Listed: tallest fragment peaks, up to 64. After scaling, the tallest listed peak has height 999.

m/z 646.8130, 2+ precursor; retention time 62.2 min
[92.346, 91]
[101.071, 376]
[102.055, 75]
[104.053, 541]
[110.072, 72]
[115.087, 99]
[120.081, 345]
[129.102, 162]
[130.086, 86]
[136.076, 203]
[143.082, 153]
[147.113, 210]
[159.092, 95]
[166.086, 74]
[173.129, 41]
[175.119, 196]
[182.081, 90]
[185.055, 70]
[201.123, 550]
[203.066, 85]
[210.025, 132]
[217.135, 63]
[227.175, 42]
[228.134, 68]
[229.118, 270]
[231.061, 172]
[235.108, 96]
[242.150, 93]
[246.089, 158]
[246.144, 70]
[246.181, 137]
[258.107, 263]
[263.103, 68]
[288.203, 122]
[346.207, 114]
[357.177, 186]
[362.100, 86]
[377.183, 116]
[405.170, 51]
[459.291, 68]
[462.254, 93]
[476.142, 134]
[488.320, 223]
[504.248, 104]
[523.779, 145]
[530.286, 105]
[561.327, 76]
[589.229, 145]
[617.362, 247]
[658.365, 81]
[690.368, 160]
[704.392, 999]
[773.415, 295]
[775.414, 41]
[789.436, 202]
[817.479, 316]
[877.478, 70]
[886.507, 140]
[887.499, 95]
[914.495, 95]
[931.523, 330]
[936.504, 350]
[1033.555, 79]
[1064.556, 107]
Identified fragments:
  175.119 y1
  288.203 y2
  488.320 y4
  617.362 y5
  704.392 y6
  817.479 y7
  931.523 y8
  231.061 b2
  362.100 b3
  476.142 b4
  589.229 b5
  914.495 y8-NH3
  203.066 a2
  102.055 E immonium
  104.053 M immonium
Candidates:
#1 DDMNLSESLLR (0.99)
Modified residues: none
Formula: C52H89N15O21S
Calculated mass: 1291.6078 Da
Protein match: Eukaryotic initiation factor 4A-I (EIF4A1, P60842)
Residues: 35-45
Species: Homo sapiens
Observed mass: 1291.611 Da

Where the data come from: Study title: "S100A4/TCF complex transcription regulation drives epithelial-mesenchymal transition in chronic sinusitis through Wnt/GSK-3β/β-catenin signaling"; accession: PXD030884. Source species: Homo sapiens. Conditions of this sample: material: nasal mucosa tissue; clinical group: chronic rhinosinusitis. Proteolysis was carried out with trypsin. Precursors were fragmented using HCD; instrument: Q Exactive HF.